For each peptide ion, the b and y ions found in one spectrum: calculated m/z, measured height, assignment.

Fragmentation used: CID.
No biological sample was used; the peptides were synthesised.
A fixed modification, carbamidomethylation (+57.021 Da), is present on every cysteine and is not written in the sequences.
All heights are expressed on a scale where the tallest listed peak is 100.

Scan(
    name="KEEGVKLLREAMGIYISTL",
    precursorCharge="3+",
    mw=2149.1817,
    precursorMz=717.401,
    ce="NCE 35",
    ions={233.150: (3, "y2"), 258.145: (1, "b2"), 272.142: (1, "b5²⁺"), 320.182: (8, "y3"), 336.190: (1, "b6²⁺"), 387.187: (1, "b3"), 433.266: (8, "y4"), 444.209: (1, "b4"), 449.274: (1, "b8²⁺"), 527.324: (2, "b9²⁺"), 543.277: (1, "b5"), 591.846: (1, "b10²⁺"), 596.329: (8, "y5"), 627.332: (4, "y11²⁺"), 627.364: (4, "b11²⁺"), 671.372: (1, "b6"), 683.874: (1, "y12²⁺"), 692.884: (7, "b12²⁺"), 721.395: (1, "b13²⁺"), 740.416: (1, "y13²⁺"), 766.435: (1, "y7"), 777.937: (41, "b14²⁺"), 784.456: (1, "b7"), 804.463: (1, "y14²⁺"), 859.469: (60, "b15²⁺"), 897.475: (2, "y8"), 897.540: (2, "b8"), 916.011: (100, "b16²⁺"), 959.527: (48, "b17²⁺"), 968.512: (1, "y9"), 1010.051: (26, "b18²⁺"), 1011.551: (13, "y18²⁺"), 1053.641: (1, "b9"), 1097.555: (1, "y10"), 1182.684: (1, "b10"), 1253.656: (1, "y11"), 1253.721: (1, "b11"), 1384.762: (1, "b12"), 1554.867: (1, "b14")}
)

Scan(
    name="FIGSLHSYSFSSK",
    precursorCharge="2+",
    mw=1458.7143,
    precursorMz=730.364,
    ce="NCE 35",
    ions={234.145: (5, "y2"), 261.160: (6, "b2"), 318.181: (2, "b3"), 321.177: (7, "y3"), 328.182: (1, "b6²⁺"), 403.190: (1, "y7²⁺"), 405.213: (5, "b4"), 453.229: (1, "b8²⁺"), 468.245: (6, "y4"), 471.719: (10, "y8²⁺"), 518.297: (4, "b5"), 528.261: (4, "y9²⁺"), 555.277: (13, "y5"), 570.280: (1, "b10²⁺"), 571.777: (5, "y10²⁺"), 600.288: (100, "y11²⁺"), 613.796: (1, "b11²⁺"), 655.356: (22, "b6"), 656.830: (19, "y12²⁺"), 657.312: (10, "b12²⁺"), 718.341: (16, "y6"), 742.388: (3, "b7"), 805.373: (60, "y7"), 905.452: (7, "b8"), 942.432: (83, "y8"), 992.484: (4, "b9"), 1055.516: (17, "y9"), 1139.552: (6, "b10"), 1142.548: (5, "y10"), 1199.569: (49, "y11"), 1226.584: (5, "b11"), 1312.653: (1, "y12"), 1313.616: (4, "b12")}
)

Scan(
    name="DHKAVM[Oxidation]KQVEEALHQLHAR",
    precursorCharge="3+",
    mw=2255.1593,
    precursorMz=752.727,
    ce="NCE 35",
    ions={246.156: (5, "y2"), 253.093: (18, "b2"), 276.150: (1, "b5²⁺"), 349.668: (1, "b6²⁺"), 381.188: (18, "b3"), 381.212: (18, "y6²⁺"), 383.215: (12, "y3"), 413.716: (2, "b7²⁺"), 437.754: (5, "y7²⁺"), 452.225: (9, "b4"), 473.272: (8, "y8²⁺"), 496.299: (21, "y4"), 527.279: (5, "b9²⁺"), 537.794: (13, "y9²⁺"), 551.294: (10, "b5"), 591.800: (3, "b10²⁺"), 602.315: (15, "y10²⁺"), 624.358: (37, "y5"), 656.322: (8, "b11²⁺"), 691.840: (13, "b12²⁺"), 698.329: (7, "b6"), 761.417: (38, "y6"), 779.926: (10, "y13²⁺"), 816.912: (10, "b14²⁺"), 826.424: (8, "b7"), 853.444: (22, "y14²⁺"), 874.501: (16, "y7"), 880.941: (10, "b15²⁺"), 902.978: (32, "y15²⁺"), 937.483: (17, "b16²⁺"), 938.497: (100, "y16²⁺"), 945.538: (11, "y8"), 954.483: (2, "b8"), 1002.544: (62, "y17²⁺"), 1006.013: (11, "b17²⁺"), 1041.531: (19, "b18²⁺"), 1053.551: (2, "b9"), 1074.580: (10, "y9"), 1182.594: (3, "b10"), 1203.623: (7, "y10"), 1302.691: (4, "y11"), 1311.636: (1, "b11"), 1382.673: (1, "b12"), 1430.750: (1, "y12"), 1495.757: (3, "b13"), 1632.816: (1, "b14")}
)

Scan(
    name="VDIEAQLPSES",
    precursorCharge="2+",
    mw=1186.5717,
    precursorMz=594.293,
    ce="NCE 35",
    ions={215.103: (2, "b2"), 235.092: (2, "y2"), 328.187: (1, "b3"), 419.177: (55, "y4"), 457.229: (7, "b4"), 528.266: (41, "b5"), 532.261: (100, "y5"), 656.325: (91, "b6"), 660.320: (7, "y6"), 731.357: (10, "y7"), 769.409: (60, "b7"), 860.400: (4, "y8"), 866.462: (1, "b8"), 953.494: (8, "b9"), 973.484: (3, "y9"), 1082.536: (2, "b10"), 1088.511: (1, "y10")}
)

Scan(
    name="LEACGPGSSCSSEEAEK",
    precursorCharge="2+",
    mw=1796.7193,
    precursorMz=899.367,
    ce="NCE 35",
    ions={276.155: (2, "y2"), 314.171: (3, "b3"), 347.193: (8, "y3"), 470.190: (1, "y8²⁺"), 474.202: (7, "b4"), 476.235: (8, "y4"), 531.223: (9, "b5"), 605.278: (6, "y5"), 628.276: (1, "b6"), 634.259: (16, "y12²⁺"), 662.770: (24, "y13²⁺"), 685.297: (4, "b7"), 692.310: (10, "y6"), 742.785: (60, "y14²⁺"), 772.329: (9, "b8"), 778.304: (100, "y15²⁺"), 779.342: (17, "y7"), 842.825: (4, "y16²⁺"), 859.361: (4, "b9"), 939.372: (21, "y8"), 1019.392: (3, "b10"), 1026.404: (42, "y9"), 1106.424: (3, "b11"), 1113.436: (21, "y10"), 1170.458: (6, "y11"), 1193.456: (2, "b12"), 1267.511: (61, "y12"), 1322.499: (5, "b13"), 1324.532: (64, "y13"), 1451.541: (8, "b14"), 1484.563: (6, "y14"), 1522.578: (4, "b15"), 1555.600: (5, "y15"), 1651.621: (7, "b16"), 1684.642: (1, "y16")}
)

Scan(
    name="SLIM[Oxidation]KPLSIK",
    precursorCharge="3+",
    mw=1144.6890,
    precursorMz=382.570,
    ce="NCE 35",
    ions={147.113: (2, "y1"), 174.118: (15, "y3²⁺"), 201.123: (100, "b2"), 230.660: (2, "y4²⁺"), 260.197: (1, "y2"), 279.186: (15, "y5²⁺"), 295.173: (8, "b5²⁺"), 314.207: (9, "b3"), 343.234: (8, "y6²⁺"), 343.699: (8, "b6²⁺"), 347.229: (6, "y3"), 400.241: (2, "b7²⁺"), 416.752: (87, "y7²⁺"), 443.757: (4, "b8²⁺"), 460.313: (14, "y4"), 461.243: (5, "b4"), 500.299: (3, "b9²⁺"), 529.836: (13, "y9²⁺"), 557.366: (12, "y5"), 589.338: (5, "b5"), 685.461: (6, "y6"), 686.391: (3, "b6"), 799.475: (1, "b7"), 832.496: (1, "y7"), 886.507: (1, "b8")}
)

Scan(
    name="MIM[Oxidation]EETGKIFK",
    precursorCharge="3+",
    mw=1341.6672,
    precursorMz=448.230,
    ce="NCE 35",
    ions={147.113: (1, "y1"), 204.136: (1, "y3²⁺"), 245.132: (9, "b2"), 268.184: (1, "y4²⁺"), 294.181: (2, "y2"), 296.694: (1, "y5²⁺"), 347.218: (7, "y6²⁺"), 392.167: (2, "b3"), 407.265: (2, "y3"), 411.740: (4, "y7²⁺"), 468.712: (1, "b8²⁺"), 476.261: (6, "y8²⁺"), 521.210: (2, "b4"), 525.254: (1, "b9²⁺"), 535.360: (1, "y4"), 549.779: (100, "y9²⁺"), 592.382: (2, "y5"), 598.788: (2, "b10²⁺"), 606.321: (46, "y10²⁺"), 650.252: (2, "b5"), 693.429: (2, "y6"), 751.300: (1, "b6"), 808.322: (1, "b7"), 822.472: (1, "y7"), 936.417: (1, "b8"), 951.515: (1, "y8"), 1049.501: (1, "b9"), 1098.550: (1, "y9")}
)